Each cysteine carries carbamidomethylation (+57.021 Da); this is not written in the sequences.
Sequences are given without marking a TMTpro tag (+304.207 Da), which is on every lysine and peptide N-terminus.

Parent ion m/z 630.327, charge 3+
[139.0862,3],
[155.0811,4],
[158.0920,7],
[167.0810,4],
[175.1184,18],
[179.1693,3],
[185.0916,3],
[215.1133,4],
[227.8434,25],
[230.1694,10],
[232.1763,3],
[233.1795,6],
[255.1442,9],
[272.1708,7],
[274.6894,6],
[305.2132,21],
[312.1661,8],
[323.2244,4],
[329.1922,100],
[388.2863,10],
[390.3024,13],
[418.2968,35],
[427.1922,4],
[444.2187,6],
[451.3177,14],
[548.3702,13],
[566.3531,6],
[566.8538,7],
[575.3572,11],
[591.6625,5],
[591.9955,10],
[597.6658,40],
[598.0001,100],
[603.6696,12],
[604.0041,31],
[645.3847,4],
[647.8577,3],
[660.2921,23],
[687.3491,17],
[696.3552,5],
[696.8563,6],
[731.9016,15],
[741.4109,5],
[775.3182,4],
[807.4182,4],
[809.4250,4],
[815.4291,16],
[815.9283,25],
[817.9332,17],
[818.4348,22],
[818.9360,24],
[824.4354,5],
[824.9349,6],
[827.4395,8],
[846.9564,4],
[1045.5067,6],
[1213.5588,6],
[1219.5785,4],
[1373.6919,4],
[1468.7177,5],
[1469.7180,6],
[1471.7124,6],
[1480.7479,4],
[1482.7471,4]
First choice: LPKS(ph)DSEDGPR
Reliability: very high
Other possibilities: none
PTMs: phosphorylation on S4
Calculated monoisotopic mass: 1887.9589 Da
Bonds covered: 7 of 10
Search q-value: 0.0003
From protein: Sodium channel protein type 5 subunit alpha (SCN5A, Q14524)
Position in protein: 494-504
Protein's organism: Homo sapiens
Peaks accounted for:
[139.0862,3] = none,
[155.0811,4] = none,
[158.0920,7] = y1-NH3+,
[167.0810,4] = none,
[175.1184,18] = y1+,
[179.1693,3] = none,
[185.0916,3] = none,
[215.1133,4] = none,
[227.8434,25] = none,
[230.1694,10] = none,
[232.1763,3] = none,
[233.1795,6] = none,
[255.1442,9] = y2-NH3+,
[272.1708,7] = y2+,
[274.6894,6] = none,
[305.2132,21] = whole tag,
[312.1661,8] = y3-NH3+,
[323.2244,4] = none,
[329.1922,100] = y3+,
[388.2863,10] = none,
[390.3024,13] = a1+,
[418.2968,35] = b1+,
[427.1922,4] = y4-NH3+,
[444.2187,6] = y4+,
[451.3177,14] = none,
[548.3702,13] = none,
[566.3531,6] = b5-H3PO4++,
[566.8538,7] = b5-H3PO4++ isotope,
[575.3572,11] = none,
[591.6625,5] = none,
[591.9955,10] = none,
[597.6658,40] = precursor-H3PO4+++,
[598.0001,100] = none,
[603.6696,12] = none,
[604.0041,31] = none,
[645.3847,4] = none,
[647.8577,3] = none,
[660.2921,23] = y6+,
[687.3491,17] = y10-H3PO4++,
[696.3552,5] = none,
[696.8563,6] = none,
[731.9016,15] = b8-H3PO4++,
[741.4109,5] = none,
[775.3182,4] = y7+,
[807.4182,4] = none,
[809.4250,4] = none,
[815.4291,16] = none,
[815.9283,25] = none,
[817.9332,17] = none,
[818.4348,22] = none,
[818.9360,24] = none,
[824.4354,5] = none,
[824.9349,6] = none,
[827.4395,8] = none,
[846.9564,4] = none,
[1045.5067,6] = none,
[1213.5588,6] = none,
[1219.5785,4] = none,
[1373.6919,4] = y10-H3PO4+,
[1468.7177,5] = none,
[1469.7180,6] = none,
[1471.7124,6] = none,
[1480.7479,4] = none,
[1482.7471,4] = none

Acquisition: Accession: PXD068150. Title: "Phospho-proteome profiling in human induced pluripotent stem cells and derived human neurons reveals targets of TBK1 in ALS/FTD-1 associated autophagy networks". Source species: Homo sapiens. Sample details: method: TMTpro 18-plex, Orbitrap HCD MS2. The protease here was trypsin. Which fragmentation method? HCD.